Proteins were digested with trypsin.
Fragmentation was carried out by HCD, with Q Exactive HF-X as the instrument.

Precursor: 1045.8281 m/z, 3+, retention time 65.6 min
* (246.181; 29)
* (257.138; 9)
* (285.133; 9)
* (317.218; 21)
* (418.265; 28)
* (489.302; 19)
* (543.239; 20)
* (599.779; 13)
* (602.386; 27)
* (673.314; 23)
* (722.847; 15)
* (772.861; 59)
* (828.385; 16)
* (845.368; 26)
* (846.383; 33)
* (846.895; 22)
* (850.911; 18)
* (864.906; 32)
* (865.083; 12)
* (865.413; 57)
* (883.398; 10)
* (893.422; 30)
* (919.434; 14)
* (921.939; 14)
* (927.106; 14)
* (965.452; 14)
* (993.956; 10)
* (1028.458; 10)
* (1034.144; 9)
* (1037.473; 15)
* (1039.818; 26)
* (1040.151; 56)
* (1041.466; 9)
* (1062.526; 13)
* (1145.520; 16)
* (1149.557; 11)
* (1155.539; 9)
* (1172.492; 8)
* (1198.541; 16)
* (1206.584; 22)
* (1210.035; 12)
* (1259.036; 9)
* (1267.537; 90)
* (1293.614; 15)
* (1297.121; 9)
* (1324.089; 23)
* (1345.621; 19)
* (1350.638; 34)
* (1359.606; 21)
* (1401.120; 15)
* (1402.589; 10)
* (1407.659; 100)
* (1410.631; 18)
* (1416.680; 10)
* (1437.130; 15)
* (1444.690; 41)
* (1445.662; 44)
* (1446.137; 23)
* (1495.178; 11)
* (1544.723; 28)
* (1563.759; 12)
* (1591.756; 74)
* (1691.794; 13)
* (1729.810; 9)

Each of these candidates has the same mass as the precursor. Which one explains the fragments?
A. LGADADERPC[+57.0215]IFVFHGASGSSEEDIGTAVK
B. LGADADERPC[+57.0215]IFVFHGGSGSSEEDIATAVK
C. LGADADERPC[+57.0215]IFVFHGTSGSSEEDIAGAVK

Best fit: B

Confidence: high
Assignments:
246.181  y2
317.218  y3
418.265  y4
489.302  y5
602.386  y6
1062.526  y10
1149.557  y11
1206.584  y12
1293.614  y13
1350.638  y14
1407.659  y15
1544.723  y16
772.861  y16 2+
1691.794  y17
1297.121  y24 2+
543.239  b6
828.385  b8
1198.541  b11
599.779  b11 2+
1345.621  b12
673.314  b12 2+
1444.690  b13
722.847  b13 2+
1591.756  b14
864.906  b15 2+
893.422  b16 2+
921.939  b17 2+
965.452  b18 2+
993.956  b19 2+
1037.473  b20 2+
1145.520  b22 2+
1210.035  b23 2+
1267.537  b24 2+
1324.089  b25 2+
1359.606  b26 2+
1445.662  b28 2+
1495.178  b29 2+
1028.458  b20-H2O 2+
1259.036  b24-NH3 2+
1401.120  b27-H2O 2+
1437.130  b28-NH3 2+
1563.759  a14
1039.818  parent-H2O 3+
1040.151  parent-NH3 3+
257.138  internal-FH-CO
285.133  internal-FH
865.413  b15 2+ isotope